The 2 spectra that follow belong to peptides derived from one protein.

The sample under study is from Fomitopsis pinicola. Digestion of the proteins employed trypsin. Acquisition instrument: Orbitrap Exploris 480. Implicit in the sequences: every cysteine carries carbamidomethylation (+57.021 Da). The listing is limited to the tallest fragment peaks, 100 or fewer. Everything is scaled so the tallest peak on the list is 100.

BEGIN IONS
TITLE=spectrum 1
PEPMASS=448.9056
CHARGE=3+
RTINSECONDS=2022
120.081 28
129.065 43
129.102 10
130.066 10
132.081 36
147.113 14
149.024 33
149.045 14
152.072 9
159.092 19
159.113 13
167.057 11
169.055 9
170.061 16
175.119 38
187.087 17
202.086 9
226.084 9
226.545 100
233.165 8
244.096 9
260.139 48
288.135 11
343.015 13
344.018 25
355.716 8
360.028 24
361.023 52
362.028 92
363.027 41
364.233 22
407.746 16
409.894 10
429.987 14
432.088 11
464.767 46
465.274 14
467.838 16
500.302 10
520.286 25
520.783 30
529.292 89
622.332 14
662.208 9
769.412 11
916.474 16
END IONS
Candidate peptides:
- TWENSPLSVRR | very high, 99%
What each peak is:
imm(W) 159.092
y1 175.119
a2 260.139
b2 288.135
y6-NH3²⁺ 355.716
y6²⁺ 364.233
y7²⁺ 407.746
y8²⁺ 464.767
y9-H2O²⁺ 520.286
y9-NH3²⁺ 520.783
y9²⁺ 529.292
y10²⁺ 622.332

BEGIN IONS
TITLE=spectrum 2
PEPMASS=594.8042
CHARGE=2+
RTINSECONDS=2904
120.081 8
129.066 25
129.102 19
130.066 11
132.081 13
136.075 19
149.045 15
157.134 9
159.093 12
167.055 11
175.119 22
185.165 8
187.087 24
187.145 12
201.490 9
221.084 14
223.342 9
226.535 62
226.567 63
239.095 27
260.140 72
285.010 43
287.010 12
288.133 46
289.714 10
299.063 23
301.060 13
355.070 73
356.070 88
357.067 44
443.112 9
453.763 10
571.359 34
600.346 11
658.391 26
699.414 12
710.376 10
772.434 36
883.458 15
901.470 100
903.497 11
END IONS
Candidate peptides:
- TWENSPLSVR | very high, 99%
What each peak is:
imm(W) 159.093
y1 175.119
a2 260.140
b2 288.133
y5 571.359
y6 658.391
y7 772.434
y8-H2O 883.458
y8 901.470

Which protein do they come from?
Aldehyde dehydrogenase domain-containing protein (FOMPIDRAFT_1131822, S8DT42, Fomitopsis schrenkii).

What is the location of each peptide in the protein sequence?
TWENSPLSVR (61-70), TWENSPLSVRR (61-71).

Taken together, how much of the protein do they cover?
11/494 residues (2%).